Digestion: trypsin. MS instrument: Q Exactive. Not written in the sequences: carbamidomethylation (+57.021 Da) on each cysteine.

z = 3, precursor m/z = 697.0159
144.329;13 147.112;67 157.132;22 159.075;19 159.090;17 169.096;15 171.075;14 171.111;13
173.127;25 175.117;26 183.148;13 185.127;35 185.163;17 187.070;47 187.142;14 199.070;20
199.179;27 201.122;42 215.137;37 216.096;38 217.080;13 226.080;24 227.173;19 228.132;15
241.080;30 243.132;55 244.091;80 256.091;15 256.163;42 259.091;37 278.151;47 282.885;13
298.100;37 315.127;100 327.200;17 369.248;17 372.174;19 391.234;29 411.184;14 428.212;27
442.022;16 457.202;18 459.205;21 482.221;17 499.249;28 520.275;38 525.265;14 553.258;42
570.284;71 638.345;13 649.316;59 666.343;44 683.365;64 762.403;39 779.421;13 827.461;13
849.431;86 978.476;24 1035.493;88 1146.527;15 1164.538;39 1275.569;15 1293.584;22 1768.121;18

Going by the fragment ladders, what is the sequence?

Precursor record: m/z 697.0159 | charge 3+ | neutral mass 2088.026 Da.

Starting from water plus a proton (19.018), the y series reads from the C-terminus:
y1 147.112: +128.094 = K
y2 278.151: +131.039 = M
y3 391.234: +113.083 = L/I
y4 520.275: +129.041 = E
y5 649.316: +129.041 = E
y6 762.403: +113.087 = L/I
y7 849.431: +87.028 = S
y8 978.476: +129.045 = E
y9 1035.493: +57.017 = G
y10 1164.538: +129.045 = E
y11 1293.584: +129.046 = E
From the last y ion to the intact peptide (MH+): 795.45 = a stretch of undetermined residues

b series, N-terminal residue first, counted from a proton (1.007):
b2 244.091: +243.084 = a gap, perhaps D + Q, or E + N, or G + W
b3 315.127: +71.036 = A
b4 428.212: +113.085 = L/I
b5 499.249: +71.037 = A
b6 570.284: +71.035 = A
b7 683.365: +113.081 = L/I

b 683.365 plus y 1293.584 differs from the neutral mass plus two protons by 113.09 = L/I

These steps get as far as [243.084 Da]ALAALLEEGESLEELMK, leaving the gaps open. Mass does not tell L from I, so L stands for either.

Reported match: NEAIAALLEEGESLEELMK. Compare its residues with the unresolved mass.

Gap 243.084 -> NE (243.086)
Total: 2088.030 Da calculated, 2088.026 Da from the precursor.

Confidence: very strong
Ion assignments: y1+ (147.11); int(AI-CO) (157.13); int(EG-CO) (159.08); int(SL-CO) (173.13); int(AI) (185.13); int(EG) (187.07); int(ES-H2O) (199.07); int(LL-CO) (199.18); int(SL) (201.12); int(LE-CO) (215.14); a2+ (216.10); int(ES) (217.08); b2-H2O+ (226.08); int(LL) (227.17); int(EE-H2O) (241.08); int(LE) (243.13); b2+ (244.09); int(AIA) (256.16); int(EE) (259.09); y2+ (278.15); b3-NH3+ (298.10); b3+ (315.13); int(AIAA) (327.20); int(IAAL) (369.25); int(LEE) (372.17); y3+ (391.23); b4-NH3+ (411.18); b4+ (428.21); int(ESLE) (459.21); b5-NH3+ (482.22); b5+ (499.25); y4+ (520.28); b6-NH3+ (553.26); b6+ (570.28); y5+ (649.32); b7-NH3+ (666.34); b7+ (683.37); y6+ (762.40); b8-NH3+ (779.42); y7+ (849.43); y8+ (978.48); y9+ (1035.49); y10-H2O+ (1146.53); y10+ (1164.54); y11-H2O+ (1275.57); y11+ (1293.58)